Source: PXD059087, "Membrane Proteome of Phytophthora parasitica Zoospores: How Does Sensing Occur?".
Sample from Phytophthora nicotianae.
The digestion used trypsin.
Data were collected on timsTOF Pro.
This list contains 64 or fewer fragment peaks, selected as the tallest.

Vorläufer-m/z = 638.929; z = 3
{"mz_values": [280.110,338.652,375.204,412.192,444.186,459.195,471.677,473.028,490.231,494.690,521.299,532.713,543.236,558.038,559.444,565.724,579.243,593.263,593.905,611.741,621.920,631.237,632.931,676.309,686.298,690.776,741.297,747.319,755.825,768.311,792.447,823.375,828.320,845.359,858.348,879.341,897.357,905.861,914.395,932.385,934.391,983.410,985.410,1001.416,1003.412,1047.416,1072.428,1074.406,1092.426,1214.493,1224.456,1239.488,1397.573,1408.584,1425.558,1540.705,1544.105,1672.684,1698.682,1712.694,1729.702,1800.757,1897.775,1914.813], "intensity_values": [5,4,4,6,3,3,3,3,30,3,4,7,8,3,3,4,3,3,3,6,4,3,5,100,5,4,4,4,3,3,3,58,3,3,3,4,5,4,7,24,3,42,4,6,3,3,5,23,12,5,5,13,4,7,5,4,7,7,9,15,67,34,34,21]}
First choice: NAGYHTNSSC(cam)FWDAER (90%)
Modifications: carbamidomethylation on C10; Share of listed intensity explained: 70%; Bond coverage: 11 of 15; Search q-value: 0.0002; Residues the ladder does not order: Y4-H5, T6-N7, A14-R16
Matched peaks: 676.309 = y5, 1729.702 = y14, 823.375 = y6, 983.410 = y7, 1800.757 = y15, 490.231 = y4, 932.385 = b9, 1074.406 = b10-H2O, 1712.694 = y14-NH3, 1239.488 = b11, 1092.426 = b10, 543.236 = b5, 1672.684 = y13, 914.395 = b9-H2O, 412.192 = y6 2+, 611.741 = b11-NH3 2+, 1425.558 = b12, 632.931 = p-H2O 3+, 338.652 = y5 2+, 1397.573 = a12, 375.204 = y3, 741.297 = b7-NH3, 845.359 = b8, 828.320 = b8-NH3, 579.243 = y9 2+